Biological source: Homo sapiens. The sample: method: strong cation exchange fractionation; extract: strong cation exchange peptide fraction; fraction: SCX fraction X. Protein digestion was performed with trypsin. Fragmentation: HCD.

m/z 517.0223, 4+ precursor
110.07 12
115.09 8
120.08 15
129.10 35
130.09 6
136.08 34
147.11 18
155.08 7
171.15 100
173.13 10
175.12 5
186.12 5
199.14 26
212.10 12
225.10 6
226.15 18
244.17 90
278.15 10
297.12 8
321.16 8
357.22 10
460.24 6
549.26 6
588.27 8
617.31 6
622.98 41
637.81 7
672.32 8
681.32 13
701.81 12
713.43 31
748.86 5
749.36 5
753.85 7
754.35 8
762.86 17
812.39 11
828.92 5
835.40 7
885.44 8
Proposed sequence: VVPNNDKDRTYAVSYVPK, 60%
Neutral mass: 2064.060 Da
Annotation:
110.07 12 unassigned
115.09 8 unassigned
120.08 15 unassigned
129.10 35 y1-H2O
130.09 6 y1-NH3
136.08 34 imm(Y)
147.11 18 y1
155.08 7 unassigned
171.15 100 a2
173.13 10 unassigned
175.12 5 unassigned
186.12 5 unassigned
199.14 26 b2
212.10 12 internal PN
225.10 6 unassigned
226.15 18 y2-H2O
244.17 90 y2
278.15 10 unassigned
297.12 8 unassigned
321.16 8 unassigned
357.22 10 unassigned
460.24 6 unassigned
549.26 6 unassigned
588.27 8 unassigned
617.31 6 unassigned
622.98 41 y16+++
637.81 7 unassigned
672.32 8 unassigned
681.32 13 unassigned
701.81 12 unassigned
713.43 31 unassigned
748.86 5 unassigned
749.36 5 unassigned
753.85 7 unassigned
754.35 8 unassigned
762.86 17 unassigned
812.39 11 unassigned
828.92 5 unassigned
835.40 7 unassigned
885.44 8 y15++